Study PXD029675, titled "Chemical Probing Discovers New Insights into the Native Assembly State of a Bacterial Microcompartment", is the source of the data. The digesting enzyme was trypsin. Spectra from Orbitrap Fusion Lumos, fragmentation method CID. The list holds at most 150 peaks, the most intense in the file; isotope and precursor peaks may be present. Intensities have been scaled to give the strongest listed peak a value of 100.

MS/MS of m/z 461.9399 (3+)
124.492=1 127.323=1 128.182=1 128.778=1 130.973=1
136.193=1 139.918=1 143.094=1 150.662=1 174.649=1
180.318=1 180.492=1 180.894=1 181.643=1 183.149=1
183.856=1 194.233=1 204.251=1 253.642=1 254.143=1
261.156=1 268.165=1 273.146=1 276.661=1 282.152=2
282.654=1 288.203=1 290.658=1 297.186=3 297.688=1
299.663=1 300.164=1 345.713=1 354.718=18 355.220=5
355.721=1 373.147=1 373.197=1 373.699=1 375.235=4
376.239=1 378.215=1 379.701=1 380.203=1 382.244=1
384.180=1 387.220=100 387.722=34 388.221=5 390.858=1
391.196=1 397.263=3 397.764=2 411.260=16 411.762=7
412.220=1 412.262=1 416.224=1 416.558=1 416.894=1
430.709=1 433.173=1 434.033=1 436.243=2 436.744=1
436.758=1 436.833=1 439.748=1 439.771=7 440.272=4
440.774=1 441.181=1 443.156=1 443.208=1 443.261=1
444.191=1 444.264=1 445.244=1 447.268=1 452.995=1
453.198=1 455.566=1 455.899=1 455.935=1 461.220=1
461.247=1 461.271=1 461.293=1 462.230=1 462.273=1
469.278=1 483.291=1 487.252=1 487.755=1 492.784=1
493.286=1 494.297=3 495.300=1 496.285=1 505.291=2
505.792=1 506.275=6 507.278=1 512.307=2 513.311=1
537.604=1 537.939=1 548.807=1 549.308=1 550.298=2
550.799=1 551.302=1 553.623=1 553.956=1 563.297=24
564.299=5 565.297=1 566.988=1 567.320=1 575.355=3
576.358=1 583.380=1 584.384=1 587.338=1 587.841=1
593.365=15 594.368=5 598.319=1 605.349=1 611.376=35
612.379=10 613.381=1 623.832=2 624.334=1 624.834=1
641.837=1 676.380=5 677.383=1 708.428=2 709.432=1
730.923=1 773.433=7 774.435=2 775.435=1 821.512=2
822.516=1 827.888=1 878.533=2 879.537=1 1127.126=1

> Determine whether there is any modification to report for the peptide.
None to report.

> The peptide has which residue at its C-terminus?
Arginine, i.e. R.

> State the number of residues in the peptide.
Its length is 13 residues.

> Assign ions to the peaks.
288.203 [y2], 375.235 [y3], 506.275 [y4], 253.642 [y4^2], 563.297 [y5], 282.152 [y5^2], 676.380 [y6], 773.433 [y7], 387.220 [y7^2], 436.758 [y8^2], 587.338 [y11^2], 411.260 [b4], 512.307 [b5], 611.376 [b6], 708.428 [b7], 821.512 [b8], 878.533 [b9], 273.146 [y5-18^2], 378.215 [y7-18^2], 494.297 [b5-18], 593.365 [b6-18], 183.149 [a2], 583.380 [a6], 455.935 [parent-18^3], 268.165 [PIG internal], 254.143 [y4^2+i], 282.654 [y5^2+i], 376.239 [y3+i], 387.722 [y7^2+i], 388.221 [y7^2+2i], 412.262 [b4+i], 495.300 [b5-18+i], 507.278 [y4+i], 513.311 [b5+i], 564.299 [y5+i], 565.297 [y5+2i], 584.384 [a6+i], 587.841 [y11^2+i], 594.368 [b6-18+i], 612.379 [b6+i], 613.381 [b6+2i], 677.383 [y6+i], 709.432 [b7+i], 774.435 [y7+i], 775.435 [y7+2i], 822.516 [b8+i], 879.537 [b9+i]

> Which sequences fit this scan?
1. PLTVTVPIGMSLR (99%)

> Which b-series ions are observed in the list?
b4, b5, b6, b7, b8 and b9.